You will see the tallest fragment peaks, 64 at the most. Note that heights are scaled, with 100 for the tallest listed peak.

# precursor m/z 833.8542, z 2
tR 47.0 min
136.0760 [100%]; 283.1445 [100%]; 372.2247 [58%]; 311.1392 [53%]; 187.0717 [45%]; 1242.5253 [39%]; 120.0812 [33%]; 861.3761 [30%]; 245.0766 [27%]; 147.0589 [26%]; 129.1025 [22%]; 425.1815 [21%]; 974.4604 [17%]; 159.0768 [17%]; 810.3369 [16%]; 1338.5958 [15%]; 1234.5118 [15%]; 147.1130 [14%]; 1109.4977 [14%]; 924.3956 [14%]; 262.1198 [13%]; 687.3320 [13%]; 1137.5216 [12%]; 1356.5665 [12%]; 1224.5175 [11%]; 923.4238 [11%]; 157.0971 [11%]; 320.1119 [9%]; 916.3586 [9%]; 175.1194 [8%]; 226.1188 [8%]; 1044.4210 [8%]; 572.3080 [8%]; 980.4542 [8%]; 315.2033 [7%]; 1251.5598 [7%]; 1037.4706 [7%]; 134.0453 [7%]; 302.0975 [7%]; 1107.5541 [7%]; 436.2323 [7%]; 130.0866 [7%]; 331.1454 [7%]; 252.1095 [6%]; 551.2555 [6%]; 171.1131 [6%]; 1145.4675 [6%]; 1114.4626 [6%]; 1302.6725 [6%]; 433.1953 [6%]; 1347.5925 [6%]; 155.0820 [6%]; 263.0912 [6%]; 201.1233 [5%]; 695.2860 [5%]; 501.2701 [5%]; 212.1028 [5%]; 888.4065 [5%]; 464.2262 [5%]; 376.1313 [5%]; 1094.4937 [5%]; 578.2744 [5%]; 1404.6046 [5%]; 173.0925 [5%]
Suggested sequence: YFNPTGAHSSGDIGED (confidence 0.99)
Formula: C71H99N19O28; Monoisotopic mass: 1665.6907 Da; Error: +1.9 ppm; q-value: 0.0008; Source protein: UDP-glucose 4-epimerase (Esi_0132_0038, D8LEL5); Precursor neutral mass: 1665.694 Da
Fragment ions:
136.0760 [100%] <immonium Y>; 283.1445 [100%] <a2>; 372.2247 [58%] <?>; 311.1392 [53%] <b2>; 187.0717 [45%] <int. GE>; 1242.5253 [39%] <y13>; 120.0812 [33%] <immonium F>; 861.3761 [30%] <?>; 245.0766 [27%] <y2-H2O>; 147.0589 [26%] <?>; 129.1025 [22%] <?>; 425.1815 [21%] <b3>; 974.4604 [17%] <?>; 159.0768 [17%] <int. TG>; 810.3369 [16%] <?>; 1338.5958 [15%] <?>; 1234.5118 [15%] <b12>; 147.1130 [14%] <?>; 1109.4977 [14%] <?>; 924.3956 [14%] <?>; 262.1198 [13%] <int. FN>; 687.3320 [13%] <?>; 1137.5216 [12%] <?>; 1356.5665 [12%] <y14>; 1224.5175 [11%] <y13-H2O>; 923.4238 [11%] <?>; 157.0971 [11%] <?>; 320.1119 [9%] <y3>; 916.3586 [9%] <y9>; 175.1194 [8%] <?>; 226.1188 [8%] <?>; 1044.4210 [8%] <y11>; 572.3080 [8%] <?>; 980.4542 [8%] <?>; 315.2033 [7%] <?>; 1251.5598 [7%] <?>; 1037.4706 [7%] <?>; 134.0453 [7%] <y1>; 302.0975 [7%] <y3-H2O>; 1107.5541 [7%] <?>; 436.2323 [7%] <?>; 130.0866 [7%] <?>; 331.1454 [7%] <?>; 252.1095 [6%] <?>; 551.2555 [6%] <int. PTGAHS>; 171.1131 [6%] <int. IG>; 1145.4675 [6%] <y12>; 1114.4626 [6%] <?>; 1302.6725 [6%] <?>; 433.1953 [6%] <y4>; 1347.5925 [6%] <b13>; 155.0820 [6%] <?>; 263.0912 [6%] <y2>; 201.1233 [5%] <?>; 695.2860 [5%] <?>; 501.2701 [5%] <?>; 212.1028 [5%] <int. NP>; 888.4065 [5%] <b8>; 464.2262 [5%] <int. PTGAH>; 376.1313 [5%] <?>; 1094.4937 [5%] <?>; 578.2744 [5%] <?>; 1404.6046 [5%] <b14>; 173.0925 [5%] <?>

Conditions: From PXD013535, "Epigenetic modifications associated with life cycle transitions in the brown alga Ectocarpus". The sample comes from Ectocarpus siliculosus. The enzyme used for digestion was trypsin. Instrument: Q Exactive HF-X; fragmentation: HCD.